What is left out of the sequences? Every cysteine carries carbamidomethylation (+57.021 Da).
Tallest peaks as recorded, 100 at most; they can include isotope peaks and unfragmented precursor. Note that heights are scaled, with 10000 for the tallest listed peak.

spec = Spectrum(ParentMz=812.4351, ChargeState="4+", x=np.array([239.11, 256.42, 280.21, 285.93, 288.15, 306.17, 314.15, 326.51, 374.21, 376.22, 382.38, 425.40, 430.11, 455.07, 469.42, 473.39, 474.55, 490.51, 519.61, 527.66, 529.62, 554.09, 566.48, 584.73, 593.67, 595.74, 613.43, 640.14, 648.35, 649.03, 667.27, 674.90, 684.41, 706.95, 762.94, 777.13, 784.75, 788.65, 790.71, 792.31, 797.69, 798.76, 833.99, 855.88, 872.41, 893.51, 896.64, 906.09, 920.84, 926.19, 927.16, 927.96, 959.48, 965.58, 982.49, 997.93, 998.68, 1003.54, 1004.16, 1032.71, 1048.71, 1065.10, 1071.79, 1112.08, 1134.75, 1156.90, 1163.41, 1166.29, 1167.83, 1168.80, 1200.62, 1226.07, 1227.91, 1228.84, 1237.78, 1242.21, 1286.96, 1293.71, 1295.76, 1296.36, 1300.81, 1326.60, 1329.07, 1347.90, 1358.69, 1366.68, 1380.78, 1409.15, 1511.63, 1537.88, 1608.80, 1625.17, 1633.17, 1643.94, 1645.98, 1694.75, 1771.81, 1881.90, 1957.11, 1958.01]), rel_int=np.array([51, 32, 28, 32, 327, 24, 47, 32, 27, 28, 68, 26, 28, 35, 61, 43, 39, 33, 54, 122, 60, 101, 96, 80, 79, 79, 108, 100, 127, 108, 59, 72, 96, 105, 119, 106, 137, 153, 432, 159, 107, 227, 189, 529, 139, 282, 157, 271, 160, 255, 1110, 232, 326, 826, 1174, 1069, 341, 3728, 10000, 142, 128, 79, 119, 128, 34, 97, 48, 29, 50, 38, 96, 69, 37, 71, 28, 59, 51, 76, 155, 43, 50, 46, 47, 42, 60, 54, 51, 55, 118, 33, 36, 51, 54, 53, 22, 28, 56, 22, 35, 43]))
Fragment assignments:
m/z 855.88: y14++
m/z 893.51: y22+++
m/z 927.16: y23+++
m/z 965.58: y24+++
m/z 997.93: y25-H2O+++ or y25-NH3+++
m/z 1003.54: y25+++
Possible sequences:
* [+26.0157]-VIDDTNITRLQLETEIEALKEELLFM[+15.9949]K - 0.25
* something unlisted - 0.75

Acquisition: Sample from Homo sapiens. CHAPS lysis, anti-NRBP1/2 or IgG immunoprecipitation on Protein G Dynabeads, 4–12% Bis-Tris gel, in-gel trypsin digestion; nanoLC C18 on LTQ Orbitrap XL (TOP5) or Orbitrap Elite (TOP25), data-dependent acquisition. Experimental condition: strain: MCF-7; material: cells; extract: immunoprecipitate, in-gel trypsin digest. Enzyme used for proteolysis: trypsin. Fragment tolerance: 0.5 m/z.